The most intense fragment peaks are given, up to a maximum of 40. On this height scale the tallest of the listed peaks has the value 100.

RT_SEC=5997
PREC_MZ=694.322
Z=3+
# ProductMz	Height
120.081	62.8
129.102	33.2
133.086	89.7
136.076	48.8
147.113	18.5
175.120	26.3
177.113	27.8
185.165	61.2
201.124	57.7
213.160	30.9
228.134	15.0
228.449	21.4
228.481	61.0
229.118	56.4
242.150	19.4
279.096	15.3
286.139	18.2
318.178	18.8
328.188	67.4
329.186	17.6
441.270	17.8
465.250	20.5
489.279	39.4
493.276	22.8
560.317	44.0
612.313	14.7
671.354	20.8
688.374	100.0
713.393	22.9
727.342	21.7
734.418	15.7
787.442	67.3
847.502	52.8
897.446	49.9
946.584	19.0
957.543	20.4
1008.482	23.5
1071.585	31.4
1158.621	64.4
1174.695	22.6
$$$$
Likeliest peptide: YDFDSSEVLQGLDFFGNK [0.90]
Molecular formula: C95H133N21O32; Theoretical neutral mass: 2079.9426 Da; Intensity explained: 24%; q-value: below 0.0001; Taxon: Homo sapiens
Assigned peaks: imm. F = 120.08 | y8 = 897.45 | imm. Y = 136.08 | y1-H2O = 129.10 | y9-NH3 = 1008.48 | y6 = 727.34 | y4 = 465.25 | y3 = 318.18 | y1 = 147.11 | int GLD = 286.14 | b2 = 279.10 | y5 = 612.31
Looks chimeric with: VLDLVLQLFQAK [z=2] - b2 = 213.16 | b3 = 328.19 | b4 = 441.27 | y4 = 493.28 | y6 = 734.42 | y7 = 847.50

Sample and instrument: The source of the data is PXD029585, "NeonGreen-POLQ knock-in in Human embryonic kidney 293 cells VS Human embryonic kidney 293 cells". Source organism: Homo sapiens. Sample conditions: strain: HEK-293T; material: nuclear extract; extract: mNeonGreen-Trap immunoprecipitation. The digesting enzyme was trypsin. Recorded with HCD fragmentation (instrument: Orbitrap Exploris 480).